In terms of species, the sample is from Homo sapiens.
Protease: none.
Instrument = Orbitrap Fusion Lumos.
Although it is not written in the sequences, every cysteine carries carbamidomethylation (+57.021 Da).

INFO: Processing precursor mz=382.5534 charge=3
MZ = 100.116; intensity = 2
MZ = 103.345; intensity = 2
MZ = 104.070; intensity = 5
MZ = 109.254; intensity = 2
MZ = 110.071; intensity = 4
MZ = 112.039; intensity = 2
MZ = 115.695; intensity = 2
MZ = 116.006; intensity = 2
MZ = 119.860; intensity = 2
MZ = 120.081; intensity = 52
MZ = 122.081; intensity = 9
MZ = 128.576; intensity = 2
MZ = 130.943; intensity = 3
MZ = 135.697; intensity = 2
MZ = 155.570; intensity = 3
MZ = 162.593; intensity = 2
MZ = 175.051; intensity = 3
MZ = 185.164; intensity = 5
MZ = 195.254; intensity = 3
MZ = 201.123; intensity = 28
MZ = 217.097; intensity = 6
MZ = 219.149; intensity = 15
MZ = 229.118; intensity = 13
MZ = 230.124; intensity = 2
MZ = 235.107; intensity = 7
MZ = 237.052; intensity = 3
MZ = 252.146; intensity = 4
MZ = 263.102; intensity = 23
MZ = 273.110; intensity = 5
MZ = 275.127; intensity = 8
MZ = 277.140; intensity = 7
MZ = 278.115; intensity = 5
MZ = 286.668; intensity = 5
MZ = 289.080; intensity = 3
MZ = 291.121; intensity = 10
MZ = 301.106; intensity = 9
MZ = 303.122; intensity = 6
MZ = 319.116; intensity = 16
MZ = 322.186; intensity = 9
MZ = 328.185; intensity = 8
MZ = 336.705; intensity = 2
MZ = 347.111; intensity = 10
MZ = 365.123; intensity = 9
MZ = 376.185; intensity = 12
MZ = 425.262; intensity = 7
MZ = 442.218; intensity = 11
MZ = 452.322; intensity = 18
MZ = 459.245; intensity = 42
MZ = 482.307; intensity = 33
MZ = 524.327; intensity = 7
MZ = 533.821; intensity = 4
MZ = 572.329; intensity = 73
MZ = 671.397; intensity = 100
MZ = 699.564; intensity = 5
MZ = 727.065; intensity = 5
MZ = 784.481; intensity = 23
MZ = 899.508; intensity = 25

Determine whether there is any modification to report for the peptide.
No reportable modification.

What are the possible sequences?
VFDIVIHRF (confident, 99%)

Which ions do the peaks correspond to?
[(671.397, "y_5"), (572.329, "y_4"), (120.081, "F immonium"), (459.245, "y_3"), (201.123, "internal-DI-CO"), (899.508, "y_7"), (784.481, "y_6"), (263.102, "internal-FD"), (219.149, "a_2"), (229.118, "internal-DI"), (376.185, "internal-FDI"), (442.218, "y_3-NH3"), (322.186, "y_2"), (328.185, "internal-DIV"), (235.107, "internal-FD-CO"), (286.668, "y_4^2"), (110.071, "H immonium"), (230.124, "y_3^2")]

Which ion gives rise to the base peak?
m/z 671.397 is identified as y_5, representing the last 5 residues (VIHRF), charge 1+.

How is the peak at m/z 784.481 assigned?
m/z 784.481 represents y_6, namely the last 6 residues (IVIHRF), charge 1+.

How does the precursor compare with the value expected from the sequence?
The m/z should be 382.5537 in theory, so the error is -0.8 ppm.

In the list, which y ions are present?
y2, y3, y4, y5, y6 and y7.